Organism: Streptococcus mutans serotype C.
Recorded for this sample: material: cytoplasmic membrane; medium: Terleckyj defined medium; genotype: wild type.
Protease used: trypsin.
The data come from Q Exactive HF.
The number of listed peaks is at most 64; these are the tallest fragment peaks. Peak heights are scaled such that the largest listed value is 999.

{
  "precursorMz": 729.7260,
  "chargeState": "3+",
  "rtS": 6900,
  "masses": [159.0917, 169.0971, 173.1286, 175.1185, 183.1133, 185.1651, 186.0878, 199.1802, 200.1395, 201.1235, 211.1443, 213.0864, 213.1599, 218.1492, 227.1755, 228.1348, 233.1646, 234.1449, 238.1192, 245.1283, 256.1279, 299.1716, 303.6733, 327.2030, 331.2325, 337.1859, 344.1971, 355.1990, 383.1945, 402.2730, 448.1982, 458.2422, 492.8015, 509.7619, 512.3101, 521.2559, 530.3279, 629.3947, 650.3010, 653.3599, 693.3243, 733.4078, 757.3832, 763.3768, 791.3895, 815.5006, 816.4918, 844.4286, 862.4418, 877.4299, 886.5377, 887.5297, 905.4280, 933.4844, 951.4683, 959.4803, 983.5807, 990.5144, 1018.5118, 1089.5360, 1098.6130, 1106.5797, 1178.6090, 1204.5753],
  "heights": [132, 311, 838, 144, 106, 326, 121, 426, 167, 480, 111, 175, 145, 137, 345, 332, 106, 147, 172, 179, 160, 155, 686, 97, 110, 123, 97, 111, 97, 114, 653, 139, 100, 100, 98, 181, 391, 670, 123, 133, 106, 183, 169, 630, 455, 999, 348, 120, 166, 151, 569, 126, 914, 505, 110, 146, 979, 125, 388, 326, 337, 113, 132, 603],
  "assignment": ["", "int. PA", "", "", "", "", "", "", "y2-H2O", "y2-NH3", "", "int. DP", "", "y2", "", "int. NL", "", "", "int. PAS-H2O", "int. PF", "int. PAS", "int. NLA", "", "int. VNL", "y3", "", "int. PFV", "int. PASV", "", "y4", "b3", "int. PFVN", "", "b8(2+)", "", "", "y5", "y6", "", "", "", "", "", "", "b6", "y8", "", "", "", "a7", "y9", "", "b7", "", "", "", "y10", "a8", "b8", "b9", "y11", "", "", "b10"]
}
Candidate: YFHPFVNLADPASVVQALAK 0.99
Modified residues: none; Calculated mass: 2186.1524 Da; Precursor error: +1.7 ppm; Species: Streptococcus mutans